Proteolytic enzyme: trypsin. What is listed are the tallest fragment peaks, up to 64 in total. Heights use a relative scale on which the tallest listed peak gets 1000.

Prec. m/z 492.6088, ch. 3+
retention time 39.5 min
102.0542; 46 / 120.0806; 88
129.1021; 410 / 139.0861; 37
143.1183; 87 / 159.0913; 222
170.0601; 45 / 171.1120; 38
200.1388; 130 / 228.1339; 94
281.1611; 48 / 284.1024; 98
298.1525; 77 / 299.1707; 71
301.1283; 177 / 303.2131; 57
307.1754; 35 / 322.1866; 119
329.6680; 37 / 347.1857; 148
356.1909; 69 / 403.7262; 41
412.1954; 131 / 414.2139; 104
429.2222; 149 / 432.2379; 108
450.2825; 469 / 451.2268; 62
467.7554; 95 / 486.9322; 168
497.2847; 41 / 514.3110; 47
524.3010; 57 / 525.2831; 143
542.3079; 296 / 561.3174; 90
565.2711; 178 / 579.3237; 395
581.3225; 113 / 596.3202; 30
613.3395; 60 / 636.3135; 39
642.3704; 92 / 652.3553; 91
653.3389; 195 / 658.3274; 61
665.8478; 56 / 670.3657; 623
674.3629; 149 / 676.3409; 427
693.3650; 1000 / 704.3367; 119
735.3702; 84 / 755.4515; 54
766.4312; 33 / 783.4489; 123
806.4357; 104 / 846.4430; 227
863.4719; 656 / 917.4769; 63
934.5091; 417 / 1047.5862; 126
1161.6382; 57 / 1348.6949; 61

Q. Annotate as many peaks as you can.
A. immonium E = 102.0542, immonium F = 120.0806, y1-H2O+ = 129.1021, int(GL-CO) = 143.1183, immonium W = 159.0913, int(GL) = 171.1120, int(NL-CO) = 200.1388, int(NL) = 228.1339, y4-H2O++ = 281.1611, b2-NH3+ = 298.1525, int(NLA) = 299.1707, int(WN) = 301.1283, y2+ = 303.2131, b5++ = 307.1754, y5++ = 347.1857, int(NLAG) = 356.1909, y6++ = 403.7262, b3-NH3+ = 412.1954, int(WNL) = 414.2139, b3+ = 429.2222, y7++ = 432.2379, y3+ = 450.2825, y8++ = 467.7554, p-NH3+++ = 486.9322, a4+ = 514.3110, y9++ = 524.3010, b4-NH3+ = 525.2831, b4+ = 542.3079, y4-H2O+ = 561.3174, y4+ = 579.3237, y10++ = 581.3225, b5-NH3+ = 596.3202, b5+ = 613.3395, a6+ = 642.3704, b6-H2O+ = 652.3553, b6-NH3+ = 653.3389, y11-NH3++ = 665.8478, b6+ = 670.3657, y11++ = 674.3629, y5-NH3+ = 676.3409, y5+ = 693.3650, a7+ = 755.4515, b7-NH3+ = 766.4312, b7+ = 783.4489, y7-NH3+ = 846.4430, y7+ = 863.4719, y8-NH3+ = 917.4769, y8+ = 934.5091, y9+ = 1047.5862, y10+ = 1161.6382

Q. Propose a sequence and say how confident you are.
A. KWNLAGLNEFRK 0.99

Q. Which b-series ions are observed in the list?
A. b3, b4, b5, b6 and b7.

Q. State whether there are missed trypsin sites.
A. Missed cleavage count: 2; located after K1 and R11.

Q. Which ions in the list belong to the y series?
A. y2, y3, y4, y5, y6, y7, y8, y9, y10 and y11.